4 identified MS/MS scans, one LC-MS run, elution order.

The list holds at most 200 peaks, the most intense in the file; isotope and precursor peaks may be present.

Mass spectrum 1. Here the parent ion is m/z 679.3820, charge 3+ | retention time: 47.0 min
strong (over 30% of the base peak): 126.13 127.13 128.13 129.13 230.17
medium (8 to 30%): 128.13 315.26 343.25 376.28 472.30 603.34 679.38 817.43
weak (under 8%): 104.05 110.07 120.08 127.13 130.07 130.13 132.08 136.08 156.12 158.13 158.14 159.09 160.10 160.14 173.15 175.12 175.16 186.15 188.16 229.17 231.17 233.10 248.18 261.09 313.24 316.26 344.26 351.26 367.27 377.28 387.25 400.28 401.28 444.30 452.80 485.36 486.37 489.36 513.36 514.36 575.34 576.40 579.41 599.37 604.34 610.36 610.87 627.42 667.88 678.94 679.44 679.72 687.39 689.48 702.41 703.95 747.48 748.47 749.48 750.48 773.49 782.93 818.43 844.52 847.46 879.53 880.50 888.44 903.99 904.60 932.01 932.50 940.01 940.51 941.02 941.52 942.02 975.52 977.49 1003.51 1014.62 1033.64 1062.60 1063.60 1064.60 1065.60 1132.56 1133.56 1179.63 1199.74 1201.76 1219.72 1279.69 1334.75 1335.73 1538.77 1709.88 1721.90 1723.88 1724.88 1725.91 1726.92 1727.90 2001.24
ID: [TMT6plex]-IEMVDWEGNK[TMT6plex]K[TMT6plex]
Estimated confidence: very strong, 99%
Other candidates: n/a
Peak identities: y1 = 376.28 | y2++ = 367.27 | y4 = 904.60 | y4++ = 452.80 | y5 = 1033.64 | y6 = 1219.72 | y6++ = 610.36 | y7 = 1334.75 | y7++ = 667.88 | y9++ = 782.93 | y10++ = 847.46 | b1 = 343.25 | b2 = 472.30 | b3 = 603.34 | b4 = 702.41 | b5 = 817.43 | b6 = 1003.51 | b7 = 1132.56 | a1 = 315.26 | a2 = 444.30 | a3 = 575.34 | a6 = 975.52 | prec+++ = 679.38 | Imm-M = 104.05 | Imm-W = 159.09 | intact tag = 230.17 | reporter ion = 126.13 | reporter ion = 127.13 | reporter ion = 127.13 | reporter ion = 128.13 | reporter ion = 128.13 | reporter ion = 129.13 | reporter ion = 130.13 | Imm-W isotope = 160.10 | intact tag isotope = 231.17 | a1 isotope = 316.26 | b1 isotope = 344.26 | y1 isotope = 377.28 | b3 isotope = 604.34 | y6++ isotope = 610.87 | prec+++ isotope = 679.72 | b5 isotope = 818.43 | b7 isotope = 1133.56

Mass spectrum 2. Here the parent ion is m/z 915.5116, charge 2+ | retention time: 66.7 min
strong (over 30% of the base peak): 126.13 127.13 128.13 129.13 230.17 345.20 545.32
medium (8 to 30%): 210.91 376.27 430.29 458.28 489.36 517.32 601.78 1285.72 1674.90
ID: [TMT6plex]-DLSPEQLDDVLK[TMT6plex]
Estimated confidence: strong, 90%
Other candidates: n/a
Peak identities: y1 = 376.27 | y2 = 489.36 | y9 = 1285.72 | b1 = 345.20 | b2 = 458.28 | b3 = 545.32 | a2 = 430.29 | a3 = 517.32 | intact tag = 230.17 | reporter ion = 126.13 | reporter ion = 127.13 | reporter ion = 128.13 | reporter ion = 129.13

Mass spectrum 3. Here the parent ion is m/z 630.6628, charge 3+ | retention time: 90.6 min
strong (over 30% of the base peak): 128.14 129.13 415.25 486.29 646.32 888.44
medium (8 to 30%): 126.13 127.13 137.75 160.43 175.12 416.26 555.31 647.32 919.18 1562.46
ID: [TMT6plex]-NAAC[Carbamidomethyl]LEVLMQDIQR
Estimated confidence: strong, 90%
Other candidates: n/a
Peak identities: y1 = 175.12 | y3 = 416.26 | b2 = 415.25 | b3 = 486.29 | b4 = 646.32 | b6 = 888.44 | reporter ion = 126.13 | reporter ion = 127.13 | reporter ion = 128.14 | reporter ion = 129.13 | b4 isotope = 647.32

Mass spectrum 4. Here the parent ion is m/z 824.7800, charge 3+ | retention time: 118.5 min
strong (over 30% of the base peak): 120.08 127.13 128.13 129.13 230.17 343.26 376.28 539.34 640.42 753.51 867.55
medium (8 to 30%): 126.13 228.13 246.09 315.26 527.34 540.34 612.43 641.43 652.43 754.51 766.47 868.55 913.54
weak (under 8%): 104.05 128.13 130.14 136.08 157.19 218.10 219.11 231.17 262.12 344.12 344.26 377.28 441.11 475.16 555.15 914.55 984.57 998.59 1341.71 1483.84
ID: [TMT6plex]-LPSLINMNNDFAFNLYK[TMT6plex]
Estimated confidence: very strong, 99%
Other candidates: n/a
Peak identities: y1 = 376.28 | y2 = 539.34 | y3 = 652.43 | y4 = 766.47 | y5 = 913.54 | y6 = 984.57 | b1 = 343.26 | b3 = 527.34 | b4 = 640.42 | b5 = 753.51 | b6 = 867.55 | b7 = 998.59 | b10 = 1341.71 | a1 = 315.26 | a4 = 612.43 | int NM-CO = 218.10 | int FA = 219.11 | int IN = 228.13 | int NM = 246.09 | int FN = 262.12 | int NND = 344.12 | int MNND = 475.16 | Imm-M = 104.05 | Imm-F = 120.08 | Imm-Y = 136.08 | intact tag = 230.17 | reporter ion = 126.13 | reporter ion = 127.13 | reporter ion = 128.13 | reporter ion = 128.13 | reporter ion = 129.13 | reporter ion = 130.14 | intact tag isotope = 231.17 | b1 isotope = 344.26 | y1 isotope = 377.28 | y2 isotope = 540.34 | b4 isotope = 641.43 | b5 isotope = 754.51 | b6 isotope = 868.55 | y5 isotope = 914.55

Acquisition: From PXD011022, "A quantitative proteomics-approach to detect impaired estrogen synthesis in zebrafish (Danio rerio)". The sample was taken from Danio rerio. Zebrafish were exposed for 21 days to the aromatase inhibitor fadrozole at 0, 0.1, 1 and 10 µg/L in a fish short-term reproduction assay to link aromatase inhibition with reproductive effects. Liver and gonad proteomes of each sex were quantified by TMT-6plex, with the dose groups and replicates pooled into one multiplexed run per tissue. Experimental condition: material: testis; time: 21 days exposure. The protease here was trypsin. Measurements were performed with Q Exactive as the instrument.